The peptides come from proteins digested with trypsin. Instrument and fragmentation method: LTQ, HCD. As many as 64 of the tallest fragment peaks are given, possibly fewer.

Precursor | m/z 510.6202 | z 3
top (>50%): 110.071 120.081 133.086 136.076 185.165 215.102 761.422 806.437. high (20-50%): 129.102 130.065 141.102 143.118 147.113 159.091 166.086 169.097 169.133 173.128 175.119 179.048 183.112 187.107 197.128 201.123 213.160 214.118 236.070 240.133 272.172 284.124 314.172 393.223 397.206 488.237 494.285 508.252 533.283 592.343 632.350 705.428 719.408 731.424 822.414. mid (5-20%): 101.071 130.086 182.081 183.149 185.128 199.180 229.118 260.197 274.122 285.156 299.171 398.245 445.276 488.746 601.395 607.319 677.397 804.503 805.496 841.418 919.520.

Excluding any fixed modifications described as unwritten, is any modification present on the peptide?
No, none.

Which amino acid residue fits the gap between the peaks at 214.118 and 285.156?
For a gap of 71.038, the match is alanine (A), with residue mass 71.037.

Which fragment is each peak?
175.12: y1 +R; 272.17: y2 +P; 533.28: y4 +FN; 632.35: y5 +V; 731.42: y6 +V; 214.12: b2 +VN; 285.16: b3 +A; 398.25: b4 +L; 120.08: immonium F

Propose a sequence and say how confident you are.
#1 VNALVNTSVVFNPR (prob. 0.99)

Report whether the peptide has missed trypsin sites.
Missed sites: 0.

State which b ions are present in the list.
b2, b3 and b4.

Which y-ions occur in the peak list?
y1, y2, y4, y5 and y6.

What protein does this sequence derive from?
soluble epoxide hydrolase (At4g02340, A0A178V3C7), residues 118 to 131 (not unique: other genes encoding it, 1).